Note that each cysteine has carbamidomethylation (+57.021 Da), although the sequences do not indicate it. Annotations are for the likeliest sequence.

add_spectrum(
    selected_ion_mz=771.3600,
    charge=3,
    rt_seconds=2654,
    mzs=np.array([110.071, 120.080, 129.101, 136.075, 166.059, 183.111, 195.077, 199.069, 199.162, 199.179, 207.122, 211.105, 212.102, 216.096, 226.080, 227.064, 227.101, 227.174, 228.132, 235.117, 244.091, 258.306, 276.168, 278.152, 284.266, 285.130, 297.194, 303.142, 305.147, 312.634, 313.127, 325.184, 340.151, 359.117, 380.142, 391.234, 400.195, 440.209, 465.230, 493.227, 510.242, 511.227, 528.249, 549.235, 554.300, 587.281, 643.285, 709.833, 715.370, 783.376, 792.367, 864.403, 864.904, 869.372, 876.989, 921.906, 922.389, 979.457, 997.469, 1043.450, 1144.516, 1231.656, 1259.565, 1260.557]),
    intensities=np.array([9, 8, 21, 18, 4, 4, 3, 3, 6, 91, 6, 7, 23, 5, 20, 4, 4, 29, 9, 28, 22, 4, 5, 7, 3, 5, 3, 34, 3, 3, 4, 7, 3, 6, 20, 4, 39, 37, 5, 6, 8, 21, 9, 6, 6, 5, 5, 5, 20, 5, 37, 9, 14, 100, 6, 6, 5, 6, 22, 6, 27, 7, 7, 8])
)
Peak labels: 110.071 [imm(H)] | 120.080 [imm(F)] | 199.179 [a2] | 207.122 [int. PH-28] | 212.102 [int. PN] | 216.096 [int. NE-28] | 226.080 [int. NE-18] | 227.101 [int. PE] | 227.174 [b2] | 228.132 [int. LN] | 235.117 [int. PH] | 244.091 [int. NE] | 276.168 [int. FK] | 285.130 [y2-18] | 303.142 [y2] | 325.184 [int. PNL] | 359.117 [int. NED] | 400.195 [y3] | 440.209 [int. PNLD] | 510.242 [y4-18] | 511.227 [y4-17] | 528.249 [y4] | 587.281 [int. PNLDF] | 643.285 [y5] | 715.370 [int. PNLDFK] | 783.376 [y13-18^2] | 792.367 [y13^2] | 864.403 [y15^2] | 864.904 [y15^2 iso1] | 869.372 [y7] | 921.906 [y16^2] | 979.457 [y8-18] | 997.469 [y8] | 1043.450 [y18^2] | 1144.516 [y9] | 1259.565 [y10] | 1260.557 [y10 iso1]
Peptide matches:
* ILNEDGSPNLDFKPEDQPHF (prob. 99%)
Mods: none
Mass error: -7.6 ppm
Explained intensity: 81%
Protein: Neudesin (NENF, Q9UMX5)
Position in protein: 147-166
Taxon: Homo sapiens

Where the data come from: organism=Homo sapiens. Fragmented by HCD.